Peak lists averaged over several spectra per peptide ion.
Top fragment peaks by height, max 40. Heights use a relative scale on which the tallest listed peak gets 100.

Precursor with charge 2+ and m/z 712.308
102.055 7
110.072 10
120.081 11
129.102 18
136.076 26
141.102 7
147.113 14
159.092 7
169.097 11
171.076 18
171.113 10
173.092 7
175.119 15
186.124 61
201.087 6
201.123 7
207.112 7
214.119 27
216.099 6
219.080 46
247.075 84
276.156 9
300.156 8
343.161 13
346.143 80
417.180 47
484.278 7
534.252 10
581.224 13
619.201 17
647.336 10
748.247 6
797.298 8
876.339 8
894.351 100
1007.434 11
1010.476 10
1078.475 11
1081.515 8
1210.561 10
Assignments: {"147.113": "y1 +K", "276.156": "y2 +E", "581.224": "y5 +SCD", "797.298": "y7 +SE", "894.351": "y8 +P", "1007.434": "y9 +I", "1078.475": "y10 +A", "247.075": "b2 +DM", "346.143": "b3 +V", "417.180": "b4 +A", "129.102": "y1-H2O", "876.339": "y8-H2O", "219.080": "a2", "171.113": "internal VA", "619.201": "internal PSESCD", "102.055": "imm E"}
Putative peptide: DMVAIPSESCDEK
Reliability: 99%
Chemical formula: C57H94N14O24S2; Calculated monoisotopic mass: 1422.6007 Da; Share of listed intensity explained: 61%; Bonds covered: 8 of 12; Taxon: Escherichia coli; Residues whose order the peaks leave open: D1-M2, S7-E8, S9-D11

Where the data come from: Sample: Escherichia coli. Tandem mass spectra were obtained by HCD.